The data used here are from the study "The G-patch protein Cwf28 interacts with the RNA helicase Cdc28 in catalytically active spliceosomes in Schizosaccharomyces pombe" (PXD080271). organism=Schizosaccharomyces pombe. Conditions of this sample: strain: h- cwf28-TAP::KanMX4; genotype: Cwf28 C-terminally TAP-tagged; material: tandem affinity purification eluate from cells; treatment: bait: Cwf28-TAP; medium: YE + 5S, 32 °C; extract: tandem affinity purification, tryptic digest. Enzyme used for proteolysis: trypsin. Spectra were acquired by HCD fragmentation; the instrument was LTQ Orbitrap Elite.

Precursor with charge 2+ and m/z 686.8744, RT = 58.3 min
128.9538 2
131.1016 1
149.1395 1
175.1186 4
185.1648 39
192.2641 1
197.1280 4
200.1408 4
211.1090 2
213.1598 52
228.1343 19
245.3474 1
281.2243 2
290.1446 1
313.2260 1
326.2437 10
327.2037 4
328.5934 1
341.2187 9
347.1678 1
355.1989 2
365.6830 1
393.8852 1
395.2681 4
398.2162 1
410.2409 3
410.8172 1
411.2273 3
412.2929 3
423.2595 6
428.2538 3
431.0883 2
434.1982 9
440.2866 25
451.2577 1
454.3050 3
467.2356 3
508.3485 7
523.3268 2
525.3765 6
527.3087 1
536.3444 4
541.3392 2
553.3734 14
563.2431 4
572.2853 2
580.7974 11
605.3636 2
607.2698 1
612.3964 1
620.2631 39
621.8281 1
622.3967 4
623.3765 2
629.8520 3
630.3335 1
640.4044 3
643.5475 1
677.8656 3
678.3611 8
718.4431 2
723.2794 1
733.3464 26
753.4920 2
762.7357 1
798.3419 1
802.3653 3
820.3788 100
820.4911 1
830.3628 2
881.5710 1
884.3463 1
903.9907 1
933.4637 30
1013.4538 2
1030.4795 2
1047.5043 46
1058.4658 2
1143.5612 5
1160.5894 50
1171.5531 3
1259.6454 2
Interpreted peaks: y1 at 175.1186 | y2 at 290.1446 | y3 at 347.1678 | y4 at 434.1982 | y5 at 563.2431 | y6 at 620.2631 | y7 at 733.3464 | y8 at 820.3788 | y9 at 933.4637 | y9^2 at 467.2356 | y10 at 1047.5043 | y11 at 1160.5894 | y11^2 at 580.7974 | y12^2 at 630.3335 | b2 at 213.1598 | b3 at 326.2437 | b4 at 440.2866 | b5 at 553.3734 | b6 at 640.4044 | b7 at 753.4920 | y8-H2O at 802.3653 | y10-NH3 at 1030.4795 | y11-NH3 at 1143.5612 | y11-NH3^2 at 572.2853 | b4-NH3 at 423.2595 | b5-NH3 at 536.3444 | b6-H2O at 622.3967 | b6-NH3 at 623.3765 | a2 at 185.1648 | a4 at 412.2929 | a5 at 525.3765 | p-H2O^2 at 677.8656 | p-NH3^2 at 678.3611 | int(LN-CO) at 200.1408 | int(LN) at 228.1343 | int(VLN) at 327.2037 | int(LNI) at 341.2187 | int(LNIS) at 428.2538
Candidate sequences:
- LVLNISLGESGDR: 99%
PTMs: none | Chemical formula: C58H101N17O21 | Precursor error: -1.1 ppm | Explained intensity: 87% | Bonds covered: 12 of 12 | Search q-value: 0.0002 | Source protein: Large ribosomal subunit protein uL5A (rpl1101, P0CT77) | Residues: 17-29 | Measured neutral mass: 1371.734 Da